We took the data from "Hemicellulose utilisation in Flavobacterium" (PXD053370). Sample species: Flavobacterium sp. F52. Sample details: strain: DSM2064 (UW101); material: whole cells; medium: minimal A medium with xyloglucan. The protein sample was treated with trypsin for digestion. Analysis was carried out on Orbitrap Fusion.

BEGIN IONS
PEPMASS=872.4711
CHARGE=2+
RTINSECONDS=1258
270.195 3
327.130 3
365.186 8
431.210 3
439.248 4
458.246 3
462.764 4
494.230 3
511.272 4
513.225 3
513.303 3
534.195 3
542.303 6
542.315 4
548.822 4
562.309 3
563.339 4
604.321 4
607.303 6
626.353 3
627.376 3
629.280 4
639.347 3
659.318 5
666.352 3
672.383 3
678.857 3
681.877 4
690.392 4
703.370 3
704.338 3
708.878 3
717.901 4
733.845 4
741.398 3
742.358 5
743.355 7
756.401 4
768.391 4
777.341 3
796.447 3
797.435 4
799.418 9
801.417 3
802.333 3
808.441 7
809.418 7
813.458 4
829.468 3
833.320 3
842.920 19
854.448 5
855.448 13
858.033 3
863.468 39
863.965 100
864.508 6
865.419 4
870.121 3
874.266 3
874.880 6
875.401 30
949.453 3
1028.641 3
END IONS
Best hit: QKAESLRPQVLEMSK, high
Formula: C74H130N22O24S
Monoisotopic mass: 1742.9349 Da
Backbone bonds with an ion: 7 of 14
Precursor neutral mass: 1742.928 Da
Stretches of unproven order: K2-A3, E4-R7, P8-V10, M13-S14
Peak labels:
365.19  y3 +MSK
494.23  y4 +E
607.30  y5 +L
708.88  y12++
808.44  y14++ +KA
813.46  b7
690.39  b12++
799.42  b14++ +MS
639.35  b6-H2O
796.45  b7-NH3
511.27  b9-NH3++
681.88  b12-NH3++
863.47  precursor-H2O++
863.97  precursor-NH3++